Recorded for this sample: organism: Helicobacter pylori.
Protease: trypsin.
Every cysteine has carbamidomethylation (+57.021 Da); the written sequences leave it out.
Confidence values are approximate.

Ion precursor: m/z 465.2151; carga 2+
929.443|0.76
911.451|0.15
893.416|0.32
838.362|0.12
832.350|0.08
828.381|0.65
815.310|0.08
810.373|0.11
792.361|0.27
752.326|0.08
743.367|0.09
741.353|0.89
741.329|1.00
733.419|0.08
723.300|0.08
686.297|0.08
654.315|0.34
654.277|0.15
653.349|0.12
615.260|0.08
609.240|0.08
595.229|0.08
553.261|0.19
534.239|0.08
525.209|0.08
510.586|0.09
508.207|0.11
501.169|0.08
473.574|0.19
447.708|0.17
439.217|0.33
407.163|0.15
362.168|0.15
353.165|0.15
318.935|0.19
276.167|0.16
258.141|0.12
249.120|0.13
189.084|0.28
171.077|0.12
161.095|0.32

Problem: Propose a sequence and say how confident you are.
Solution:
- TSSTNYEK, 0.99

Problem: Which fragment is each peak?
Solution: 161.095 a2 | 171.077 b2-H2O | 189.084 b2 | 258.141 y2-H2O | 362.168 y6-H2O^2 | 439.217 y3 | 508.207 internal TNYE | 553.261 y4 | 654.277 b6 | 654.315 y5 | 741.353 y6 | 810.373 y7-H2O | 828.381 y7

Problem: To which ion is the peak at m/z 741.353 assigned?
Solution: m/z 741.353 is due to y6, that is, the last 6 residues (STNYEK), charge 1+.

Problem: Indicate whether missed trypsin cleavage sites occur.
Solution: None present.